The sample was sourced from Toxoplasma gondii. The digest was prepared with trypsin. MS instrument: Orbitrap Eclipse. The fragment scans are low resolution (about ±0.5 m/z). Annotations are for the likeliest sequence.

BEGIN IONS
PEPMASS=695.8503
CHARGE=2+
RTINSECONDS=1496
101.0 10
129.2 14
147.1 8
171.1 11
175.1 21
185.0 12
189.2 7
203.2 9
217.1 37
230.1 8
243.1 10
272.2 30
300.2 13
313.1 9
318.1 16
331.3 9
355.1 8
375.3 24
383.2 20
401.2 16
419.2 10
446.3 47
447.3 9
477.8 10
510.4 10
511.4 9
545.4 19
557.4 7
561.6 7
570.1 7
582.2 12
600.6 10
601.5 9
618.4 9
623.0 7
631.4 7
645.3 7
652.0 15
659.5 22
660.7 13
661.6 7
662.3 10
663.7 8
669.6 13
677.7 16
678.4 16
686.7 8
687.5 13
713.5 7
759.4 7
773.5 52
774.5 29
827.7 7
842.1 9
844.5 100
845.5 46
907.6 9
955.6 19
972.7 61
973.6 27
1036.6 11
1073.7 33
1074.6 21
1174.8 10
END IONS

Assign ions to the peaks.
y1 = 175.1; y3 = 375.3; y4 = 446.3; y5 = 545.4; y6 = 659.5; y7 = 773.5; y8 = 844.5; y9 = 972.7; y10 = 1073.7; y11 = 1174.8; y12(2+) = 645.3; b2 = 217.1; b3 = 318.1; b4 = 419.2; b6 = 618.4; y9-NH3 = 955.6; b3-H2O = 300.2; b4-H2O = 401.2; a2 = 189.2; y4+i = 447.3; y7+i = 774.5; y8+i = 845.5; y9+i = 973.6; y10+i = 1074.6

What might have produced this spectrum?
TDTTQANNVASLR - 99%

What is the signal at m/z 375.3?
You are looking at y3 at m/z 375.3, which corresponds to the last 3 residues (SLR), charge 1+.